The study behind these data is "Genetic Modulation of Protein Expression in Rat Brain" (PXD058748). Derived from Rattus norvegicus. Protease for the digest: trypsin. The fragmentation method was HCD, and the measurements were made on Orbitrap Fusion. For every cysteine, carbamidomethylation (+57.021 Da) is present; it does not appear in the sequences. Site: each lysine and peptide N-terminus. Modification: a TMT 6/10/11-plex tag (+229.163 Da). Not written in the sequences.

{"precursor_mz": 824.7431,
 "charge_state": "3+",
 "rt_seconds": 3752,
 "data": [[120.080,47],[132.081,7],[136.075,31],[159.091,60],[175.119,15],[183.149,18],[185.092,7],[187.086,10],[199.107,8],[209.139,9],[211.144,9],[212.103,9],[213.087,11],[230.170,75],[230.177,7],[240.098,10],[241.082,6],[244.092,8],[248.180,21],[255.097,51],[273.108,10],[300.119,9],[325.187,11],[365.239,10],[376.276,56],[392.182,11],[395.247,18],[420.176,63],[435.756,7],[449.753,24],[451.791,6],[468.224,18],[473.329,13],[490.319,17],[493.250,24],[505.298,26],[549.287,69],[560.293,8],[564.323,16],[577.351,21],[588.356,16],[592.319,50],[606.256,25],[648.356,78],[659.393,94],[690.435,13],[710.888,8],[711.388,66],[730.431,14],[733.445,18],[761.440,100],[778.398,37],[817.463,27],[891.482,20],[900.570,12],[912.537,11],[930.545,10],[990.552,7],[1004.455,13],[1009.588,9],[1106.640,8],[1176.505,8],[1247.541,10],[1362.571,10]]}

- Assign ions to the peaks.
  175.12	y1 +R
560.29	y4 +WQA
1004.46	y7 +EEW
1176.51	y9 +GD
1247.54	y10 +A
1362.57	y11 +D
549.29	b3 +FGD
648.36	b4 +V
761.44	b5 +L
449.75	b6++ +H
733.45	a5
244.09	int(DAG)
120.08	imm. F
159.09	imm. W
230.17	cleaved tag

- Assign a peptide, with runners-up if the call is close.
  #1 FGDVLHVIDAGDEEWWQAR [99%]

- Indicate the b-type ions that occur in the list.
  b3, b4, b5 and b6.

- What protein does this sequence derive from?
  Disks large homolog 4 (Dlg4, P31016), residues 456 to 474; the same sequence is also encoded elsewhere (other genes: 1).